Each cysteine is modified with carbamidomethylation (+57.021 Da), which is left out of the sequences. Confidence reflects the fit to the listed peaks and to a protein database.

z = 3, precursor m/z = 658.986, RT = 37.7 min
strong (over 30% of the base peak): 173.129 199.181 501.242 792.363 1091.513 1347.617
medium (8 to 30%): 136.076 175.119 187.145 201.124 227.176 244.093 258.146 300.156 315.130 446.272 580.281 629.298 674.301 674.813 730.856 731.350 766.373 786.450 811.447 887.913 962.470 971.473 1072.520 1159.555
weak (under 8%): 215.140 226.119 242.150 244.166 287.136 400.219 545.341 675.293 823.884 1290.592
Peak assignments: 173.129 is a2, 175.119 is y1, 201.124 is b2, 242.150 is int ALG, 244.093 is int GAD, 258.146 is b3, 300.156 is int DAL, 315.130 is int GADA, 446.272 is y4, 545.341 is y5, 580.281 is y10++, 730.856 is y13++, 766.373 is y14++, 811.447 is y7, 823.884 is y15++, 887.913 is y17++, 971.473 is y8, 1072.520 is y9, 1159.555 is y10, 1290.592 is y11, 1347.617 is y12
Hits:
1) TVGADALGMSTCHEVTVAR [0.99]
Modified residues: only the fixed ones | Elemental formula: C80H135N25O29S2 | Monoisotopic mass: 1973.9299 Da | Bonds covered: 14 of 18 | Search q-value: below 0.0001 | Observed mass: 1973.936 Da

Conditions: For digestion, trypsin was used. The data were collected using HCD fragmentation.